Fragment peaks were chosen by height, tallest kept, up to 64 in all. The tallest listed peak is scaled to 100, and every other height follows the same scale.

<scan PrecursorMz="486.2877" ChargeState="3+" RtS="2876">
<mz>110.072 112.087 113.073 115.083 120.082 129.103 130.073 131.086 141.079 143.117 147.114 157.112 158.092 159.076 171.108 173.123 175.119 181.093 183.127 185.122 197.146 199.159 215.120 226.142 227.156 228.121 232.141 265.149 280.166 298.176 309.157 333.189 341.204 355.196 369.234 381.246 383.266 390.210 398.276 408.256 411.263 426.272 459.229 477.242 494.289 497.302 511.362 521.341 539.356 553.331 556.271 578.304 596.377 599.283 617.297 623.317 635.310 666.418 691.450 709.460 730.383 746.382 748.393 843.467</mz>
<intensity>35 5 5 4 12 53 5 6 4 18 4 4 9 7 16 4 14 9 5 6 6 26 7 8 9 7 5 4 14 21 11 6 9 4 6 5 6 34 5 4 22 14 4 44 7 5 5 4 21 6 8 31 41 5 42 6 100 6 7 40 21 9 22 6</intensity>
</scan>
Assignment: AVKPTVLIGTSGTGR 0.99
Modifications: none
Molecular formula: C63H113N19O20
Theoretical neutral mass: 1455.8409 Da
Explained intensity: 57%
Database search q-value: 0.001
Neutral mass: 1455.841 Da
Residues the ladder does not order: A1-V6, G9-T10
Interpreted peaks: 112.087 -> imm(R-NH3) | 143.117 -> a2 | 158.092 -> y1-NH3 | 159.076 -> internal GT | 175.119 -> y1 | 232.141 -> y2 | 280.166 -> internal PTV-H2O | 298.176 -> internal PTV | 309.157 -> y7-H2O^2 | 333.189 -> y3 | 383.266 -> internal VLIG | 390.210 -> y4 | 411.263 -> internal PTVL | 426.272 -> internal VKPT | 459.229 -> y5-H2O | 477.242 -> y5 | 596.377 -> b6 | 617.297 -> y7-H2O | 635.310 -> y7 | 691.450 -> b7-H2O | 709.460 -> b7 | 730.383 -> y8-H2O | 748.393 -> y8 | 843.467 -> y9-H2O

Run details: Species of origin: Solanum tuberosum. The study compares tuber proteomes of potato cultivars and diploid Solanum hybrid clones that are highly resistant or susceptible to the soft-rot bacterium Dickeya solani. Tubers were wounded and inoculated with bacteria, mock-inoculated with water, or left intact, and sampled 8 hours later for label-free proteomics. Sample conditions: material: tuber tissue. Protease for the digest: trypsin. Analysis was carried out on Q Exactive.